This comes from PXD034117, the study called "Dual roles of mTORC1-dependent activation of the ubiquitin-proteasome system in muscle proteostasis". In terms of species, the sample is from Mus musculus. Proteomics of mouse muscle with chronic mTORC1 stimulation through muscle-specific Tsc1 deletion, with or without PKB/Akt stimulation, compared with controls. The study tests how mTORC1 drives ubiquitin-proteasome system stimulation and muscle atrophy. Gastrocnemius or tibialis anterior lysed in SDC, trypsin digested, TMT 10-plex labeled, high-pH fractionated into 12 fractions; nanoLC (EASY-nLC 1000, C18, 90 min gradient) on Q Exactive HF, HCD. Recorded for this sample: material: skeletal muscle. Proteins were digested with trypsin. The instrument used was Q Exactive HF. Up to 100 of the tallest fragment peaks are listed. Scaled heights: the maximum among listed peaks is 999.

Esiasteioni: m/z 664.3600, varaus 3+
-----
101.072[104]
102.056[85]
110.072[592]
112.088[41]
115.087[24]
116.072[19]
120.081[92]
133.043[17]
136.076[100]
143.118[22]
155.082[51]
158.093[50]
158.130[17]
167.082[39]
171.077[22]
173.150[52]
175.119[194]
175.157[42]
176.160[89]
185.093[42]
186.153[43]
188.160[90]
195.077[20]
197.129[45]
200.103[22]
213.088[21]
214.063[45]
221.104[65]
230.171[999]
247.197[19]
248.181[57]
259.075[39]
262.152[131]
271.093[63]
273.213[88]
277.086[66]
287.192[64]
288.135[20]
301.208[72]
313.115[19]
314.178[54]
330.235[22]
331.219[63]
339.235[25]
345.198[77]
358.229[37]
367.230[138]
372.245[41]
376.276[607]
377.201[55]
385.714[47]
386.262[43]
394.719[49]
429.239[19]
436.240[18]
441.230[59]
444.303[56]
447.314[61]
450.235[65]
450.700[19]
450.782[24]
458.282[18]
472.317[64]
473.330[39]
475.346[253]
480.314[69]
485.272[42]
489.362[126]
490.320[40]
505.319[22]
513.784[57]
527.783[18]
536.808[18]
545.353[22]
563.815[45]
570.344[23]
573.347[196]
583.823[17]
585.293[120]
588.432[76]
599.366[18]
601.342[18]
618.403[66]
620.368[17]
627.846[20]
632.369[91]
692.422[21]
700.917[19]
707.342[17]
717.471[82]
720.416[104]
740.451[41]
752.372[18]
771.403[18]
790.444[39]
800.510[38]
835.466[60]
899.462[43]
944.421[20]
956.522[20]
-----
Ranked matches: {"[+229.1629]-HIM[+15.9949]GSQVEM[+15.9949]EIVK[+229.1629]": 0.90}
Elemental formula: C80[13C]8H149N19[15N]2O26S2
Monoisotopic mass: 1990.0633 Da
Error: -2.6 ppm
Cleavages seen: 9 of 12
Protein: Leiomodin-2 (Lmod2, Q3UHZ5)
Protein's organism: Mus musculus
Precursor neutral mass: 1990.058 Da
Order not shown by the fragments: G4-S5, V7-M9
Annotated peaks: 376.276 = y1; 475.346 = y2; 588.432 = y3; 717.471 = y4; 367.230 = b1; 480.314 = b2; 314.178 = b3++; 771.403 = b5; 899.462 = b6; 450.235 = b6++; 800.510 = y5-CH4SO; 377.201 = b5-H2O++; 835.466 = b6-CH4SO; 441.230 = b6-H2O++; 339.235 = a1; 101.072 = immonium Q; 102.056 = immonium E; 110.072 = immonium H; 230.171 = whole tag